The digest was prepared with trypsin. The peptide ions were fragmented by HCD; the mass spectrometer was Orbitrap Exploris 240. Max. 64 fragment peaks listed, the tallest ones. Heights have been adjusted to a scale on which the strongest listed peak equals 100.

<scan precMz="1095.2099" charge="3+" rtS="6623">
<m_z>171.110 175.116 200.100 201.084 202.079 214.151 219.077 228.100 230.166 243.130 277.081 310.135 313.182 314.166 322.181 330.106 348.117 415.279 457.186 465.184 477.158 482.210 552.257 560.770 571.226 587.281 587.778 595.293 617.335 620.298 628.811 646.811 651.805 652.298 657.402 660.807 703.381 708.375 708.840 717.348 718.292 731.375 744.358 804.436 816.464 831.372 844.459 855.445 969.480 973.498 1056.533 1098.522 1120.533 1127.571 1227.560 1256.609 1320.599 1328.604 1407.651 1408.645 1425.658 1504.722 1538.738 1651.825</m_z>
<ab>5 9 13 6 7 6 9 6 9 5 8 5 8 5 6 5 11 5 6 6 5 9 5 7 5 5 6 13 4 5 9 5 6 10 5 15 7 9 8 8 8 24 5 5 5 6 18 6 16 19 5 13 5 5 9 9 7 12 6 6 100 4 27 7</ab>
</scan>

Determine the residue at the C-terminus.
Arginine, symbol R.

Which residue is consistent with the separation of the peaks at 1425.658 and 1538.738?
It works out to 113.080, which fits leucine or isoleucine (L/I) (residue mass 113.084).

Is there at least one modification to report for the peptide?
Yes, it is modified: a TMT 6/10/11-plex tag on K5, oxidation on M8 and carbamidomethylation on C24.

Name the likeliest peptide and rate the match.
NSDGK[TMT6plex]IEM[Oxidation]AELAQILPTEENFLLC[Carbamidomethyl]FR
Match probability: 99%

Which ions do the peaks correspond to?
mz,ion
175.116,y_1
322.181,y_2
482.210,y_3
595.293,y_4
708.375,y_5
855.445,y_6
969.480,y_7
1098.522,y_8
1227.560,y_9
1328.604,y_10
1425.658,y_11
1538.738,y_12
1651.825,y_13
202.079,b_2
731.375,b_5
844.459,b_6
973.498,b_7
1120.533,b_8
560.770,b_8 2+
1320.599,b_10
660.807,b_10 2+
717.348,b_11 2+
1504.722,b_12
465.184,y_3-NH3
1407.651,y_11-H2O
1408.645,y_11-NH3
1056.533,b_8-CH4SO
552.257,b_8-NH3 2+
1127.571,b_9-CH4SO
587.281,b_9-H2O 2+
587.778,b_9-NH3 2+
1256.609,b_10-CH4SO
651.805,b_10-H2O 2+
652.298,b_10-NH3 2+
708.840,b_11-NH3 2+
744.358,b_12-NH3 2+
703.381,a_5
816.464,a_6
200.100,int AQ
201.084,int AE
219.077,int M[Oxidation]A
243.130,int IE
277.081,int EM[Oxidation]
313.182,int LAQ
314.166,int AEL
330.106,int EM[Oxidation]A-H2O
348.117,int EM[Oxidation]A
415.279,int GK[TMT6plex]
457.186,int PTEE
477.158,int EM[Oxidation]AE
571.226,int PTEEN
617.335,int SDGK[TMT6plex]
657.402,int GK[TMT6plex]IE
718.292,int PTEENF
230.166,intact tag

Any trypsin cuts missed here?
The enzyme failed to cut after K5, giving a count of 1.

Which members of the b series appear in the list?
b2, b5, b6, b7, b8, b10, b11 and b12.